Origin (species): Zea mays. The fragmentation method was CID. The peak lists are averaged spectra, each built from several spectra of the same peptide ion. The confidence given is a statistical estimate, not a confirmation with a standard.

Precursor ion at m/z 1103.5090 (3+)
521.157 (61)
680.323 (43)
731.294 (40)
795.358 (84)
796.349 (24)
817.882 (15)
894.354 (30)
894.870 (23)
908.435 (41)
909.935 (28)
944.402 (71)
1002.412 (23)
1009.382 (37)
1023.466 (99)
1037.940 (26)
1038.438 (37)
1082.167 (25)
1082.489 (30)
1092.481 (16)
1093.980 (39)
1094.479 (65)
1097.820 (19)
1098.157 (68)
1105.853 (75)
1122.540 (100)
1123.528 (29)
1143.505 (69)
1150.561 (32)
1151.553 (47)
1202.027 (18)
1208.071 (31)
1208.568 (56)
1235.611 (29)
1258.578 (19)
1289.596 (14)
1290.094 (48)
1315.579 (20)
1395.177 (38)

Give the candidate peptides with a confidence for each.
DSM[+15.9949]GNPLYDPNRNPSNVDALVDLDYLNDR (very strong, 99%)

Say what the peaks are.
mz,ion
521.16,b(5)
680.32,y(5)
731.29,b(7)
795.36,y(6)
796.35,y(6) isotope
817.88,y(14)++
894.35,b(8)
894.87,b(16)++
908.44,y(7)
909.94,y(16)++
944.40,b(17)++
1009.38,b(9)
1023.47,y(8)
1082.17,p-CH4SO+++
1082.49,p-CH4SO+++ isotope
1093.98,b(20)++
1094.48,b(20)++ isotope
1097.82,p-NH3+++
1098.16,p-NH3+++ isotope
1122.54,y(9)
1123.53,y(9) isotope
1143.51,b(21)++
1150.56,y(20)++
1208.07,y(21)++
1208.57,y(21)++ isotope
1235.61,y(10)
1289.60,y(22)++

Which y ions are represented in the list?
y5, y6, y7, y8, y9, y10, y14, y16, y20, y21 and y22.

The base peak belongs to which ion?
At m/z 1122.540 the ion is y(9), which denotes the last 9 residues (VDLDYLNDR), charge 1+.